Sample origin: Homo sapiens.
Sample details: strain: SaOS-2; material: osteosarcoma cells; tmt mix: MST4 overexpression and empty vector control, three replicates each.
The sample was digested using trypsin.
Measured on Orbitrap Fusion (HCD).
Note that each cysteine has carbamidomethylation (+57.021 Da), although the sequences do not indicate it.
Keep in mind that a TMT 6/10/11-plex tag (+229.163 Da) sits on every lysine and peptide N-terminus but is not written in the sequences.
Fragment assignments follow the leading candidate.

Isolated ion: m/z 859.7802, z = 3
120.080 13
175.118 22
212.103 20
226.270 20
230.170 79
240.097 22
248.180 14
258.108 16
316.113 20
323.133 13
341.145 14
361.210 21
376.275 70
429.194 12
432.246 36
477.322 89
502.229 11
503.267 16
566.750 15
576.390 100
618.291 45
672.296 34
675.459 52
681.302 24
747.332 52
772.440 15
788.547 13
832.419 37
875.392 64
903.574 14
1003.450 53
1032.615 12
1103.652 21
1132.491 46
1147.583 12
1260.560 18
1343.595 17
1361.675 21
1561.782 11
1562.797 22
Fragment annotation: 376.28 is y1 +K, 477.32 is y2 +T, 576.39 is y3 +V, 675.46 is y4 +V, 788.55 is y5 +L, 903.57 is y6 +D, 1032.62 is y7 +E, 1103.65 is y8 +A, 503.27 is b3 +SGE, 618.29 is b4 +D, 747.33 is b5 +E, 875.39 is b6 +Q, 1003.45 is b7 +Q, 1132.49 is b8 +E, 1260.56 is b9 +Q, 1343.60 is b10-H2O, 240.10 is int EQ-H2O, 258.11 is int EQ, 316.11 is int AED, 429.19 is int IAED, 230.17 is intact tag
Best match: SGEDEQQEQTIAEDLVVTK
Probability correct: 99%
PTMs: only the fixed ones
Elemental formula: C103[13C]8H183N25[15N]2O42
Calculated monoisotopic mass: 2576.3223 Da
Explained intensity: 69%
Bond coverage: 15 of 18
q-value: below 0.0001
Organism: Homo sapiens
Neutral mass: 2576.319 Da
Residues the ladder does not order: S1-E3, T10-I11